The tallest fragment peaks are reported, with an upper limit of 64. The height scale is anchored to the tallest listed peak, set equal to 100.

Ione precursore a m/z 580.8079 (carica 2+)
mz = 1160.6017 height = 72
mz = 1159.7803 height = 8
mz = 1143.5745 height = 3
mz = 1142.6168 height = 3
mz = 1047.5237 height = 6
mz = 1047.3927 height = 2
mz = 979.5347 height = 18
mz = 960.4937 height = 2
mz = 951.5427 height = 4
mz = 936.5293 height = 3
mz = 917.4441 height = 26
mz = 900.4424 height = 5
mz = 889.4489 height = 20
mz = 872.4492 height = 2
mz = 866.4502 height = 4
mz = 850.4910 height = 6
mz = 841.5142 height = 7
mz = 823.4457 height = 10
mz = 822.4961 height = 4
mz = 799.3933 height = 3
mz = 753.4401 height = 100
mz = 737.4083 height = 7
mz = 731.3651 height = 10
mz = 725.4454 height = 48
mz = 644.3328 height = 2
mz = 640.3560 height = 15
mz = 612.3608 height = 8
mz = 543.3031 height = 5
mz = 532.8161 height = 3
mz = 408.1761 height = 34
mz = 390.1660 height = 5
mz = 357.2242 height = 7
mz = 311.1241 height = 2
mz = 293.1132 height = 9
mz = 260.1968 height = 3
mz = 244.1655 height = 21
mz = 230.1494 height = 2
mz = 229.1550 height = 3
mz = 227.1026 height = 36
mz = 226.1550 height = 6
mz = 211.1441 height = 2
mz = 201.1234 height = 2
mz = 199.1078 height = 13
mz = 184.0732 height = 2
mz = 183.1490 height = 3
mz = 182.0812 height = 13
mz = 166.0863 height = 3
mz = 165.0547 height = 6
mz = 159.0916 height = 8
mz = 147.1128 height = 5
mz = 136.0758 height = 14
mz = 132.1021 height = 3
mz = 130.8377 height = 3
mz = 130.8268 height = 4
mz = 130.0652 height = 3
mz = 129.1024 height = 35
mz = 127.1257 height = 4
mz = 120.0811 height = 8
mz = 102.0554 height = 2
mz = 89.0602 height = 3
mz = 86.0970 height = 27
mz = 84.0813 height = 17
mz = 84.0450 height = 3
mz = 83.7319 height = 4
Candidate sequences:
  ISRWPLPEY	99%
Modified residues: none
Elemental formula: C56H81N13O14
Calculated monoisotopic mass: 1159.6026 Da
Error: -1.2 ppm
Intensity explained: 58%
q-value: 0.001
Precursor neutral mass: 1159.601 Da
Stretches of unproven order: none
Peak assignments:
ion	m/z
immonium E-H2O	84.0450
immonium L/I	86.0970
immonium E	102.0554
immonium Y	136.0758
immonium W	159.0916
y1	182.0812
b2	201.1234
y2-H2O	293.1132
y2	311.1241
b3	357.2242
y3-H2O	390.1660
y3	408.1761
b4	543.3031
a5	612.3608
b5	640.3560
a6	725.4454
b6	753.4401
a7	822.4961
b7	850.4910
a8	951.5427
y7	960.4937
b8	979.5347
y8	1047.5237
prec	1160.6017

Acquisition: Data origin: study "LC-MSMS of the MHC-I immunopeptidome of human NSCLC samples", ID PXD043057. Source organism: Homo sapiens. Experimental condition: material: lung tumor tissue; clinical group: non-small cell lung carcinoma; extract: MHC class I immunoprecipitation (W6/32), eluted peptides. Measurement was carried out with no protease digestion. Mass spectrometer used: orbitrap.